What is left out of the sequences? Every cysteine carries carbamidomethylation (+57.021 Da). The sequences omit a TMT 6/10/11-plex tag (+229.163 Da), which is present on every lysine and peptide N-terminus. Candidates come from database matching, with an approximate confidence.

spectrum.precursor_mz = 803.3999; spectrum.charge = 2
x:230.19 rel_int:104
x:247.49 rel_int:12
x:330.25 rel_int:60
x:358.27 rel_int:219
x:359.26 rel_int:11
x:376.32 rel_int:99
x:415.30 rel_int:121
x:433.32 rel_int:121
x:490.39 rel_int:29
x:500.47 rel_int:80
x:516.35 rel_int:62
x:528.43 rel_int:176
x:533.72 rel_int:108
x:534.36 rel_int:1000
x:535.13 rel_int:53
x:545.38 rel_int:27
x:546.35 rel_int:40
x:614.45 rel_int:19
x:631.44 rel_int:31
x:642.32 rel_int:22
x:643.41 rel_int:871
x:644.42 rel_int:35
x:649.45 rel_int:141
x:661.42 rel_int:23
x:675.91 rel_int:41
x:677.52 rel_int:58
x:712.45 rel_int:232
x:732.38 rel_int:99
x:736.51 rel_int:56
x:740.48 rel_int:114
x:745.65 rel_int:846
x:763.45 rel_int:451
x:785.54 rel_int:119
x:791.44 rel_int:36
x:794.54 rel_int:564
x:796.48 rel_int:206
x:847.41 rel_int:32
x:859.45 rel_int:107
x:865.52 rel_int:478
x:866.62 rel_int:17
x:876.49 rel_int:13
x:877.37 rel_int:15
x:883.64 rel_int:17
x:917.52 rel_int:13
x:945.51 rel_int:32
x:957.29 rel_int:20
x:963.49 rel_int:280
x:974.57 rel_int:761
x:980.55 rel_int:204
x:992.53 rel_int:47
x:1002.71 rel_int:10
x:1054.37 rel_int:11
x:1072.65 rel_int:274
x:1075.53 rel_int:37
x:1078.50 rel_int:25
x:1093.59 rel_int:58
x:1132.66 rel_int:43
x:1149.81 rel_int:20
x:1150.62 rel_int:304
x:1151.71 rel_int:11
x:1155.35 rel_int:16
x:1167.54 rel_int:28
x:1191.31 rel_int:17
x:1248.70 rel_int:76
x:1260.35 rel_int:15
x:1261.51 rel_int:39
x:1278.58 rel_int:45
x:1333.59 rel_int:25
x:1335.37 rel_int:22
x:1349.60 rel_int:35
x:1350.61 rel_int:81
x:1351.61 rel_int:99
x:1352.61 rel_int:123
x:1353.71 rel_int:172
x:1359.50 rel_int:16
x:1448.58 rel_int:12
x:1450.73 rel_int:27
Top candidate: QGLDS[+79.9663]FDTGK
Reliability: high
PTMs: phosphorylation on S5; Share of listed intensity explained: 68%; Bonds covered: 9 of 9; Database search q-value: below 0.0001; Protein: Elongin-A (ELOA, Q14241); Position in protein: 343-352; Organism: Homo sapiens; Observed mass: 1604.785 Da
Matched peaks:
- 534.36: y3
- 643.41: b4
- 974.57: b7-H3PO4
- 794.54: precursor-H2O++
- 865.52: y6-H3PO4
- 1150.62: y9-H3PO4
- 963.49: y6
- 1072.65: b7
- 712.45: b5-H3PO4
- 358.27: b1
- 796.48: y5
- 980.55: y7-H3PO4
- 528.43: b3
- 649.45: y4
- 415.30: b2
- 433.32: y2
- 859.45: b6-H3PO4
- 376.32: y1
- 500.47: a3
- 1248.70: y9
- 516.35: y3-H2O
- 330.25: a1
- 1093.59: y8-H3PO4
- 1132.66: b9-H3PO4
- 1075.53: b8-H3PO4
- 644.42: b4 13C
- 945.51: y6-H2O
- 631.44: y4-H2O
- 1078.50: y7
- 866.62: y6-H3PO4 13C
- 1151.71: y9-H3PO4 13C

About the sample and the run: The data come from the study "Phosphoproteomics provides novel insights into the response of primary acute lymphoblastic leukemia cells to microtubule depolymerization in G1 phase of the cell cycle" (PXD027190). The sample was sourced from Homo sapiens. The sample: strain: ALL-5 primary acute lymphoblastic leukemia cells; material: cells (G1 phase, elutriated); health: acute lymphoblastic leukemia; medium: Iscove's Modified Dulbecco's Medium with supplements; extract: phosphopeptide enriched (TiO2 and Fe-NTA). Digestion was done with trypsin. Source instrument: Orbitrap Fusion Lumos. The fragment scans are low resolution (about ±0.5 m/z).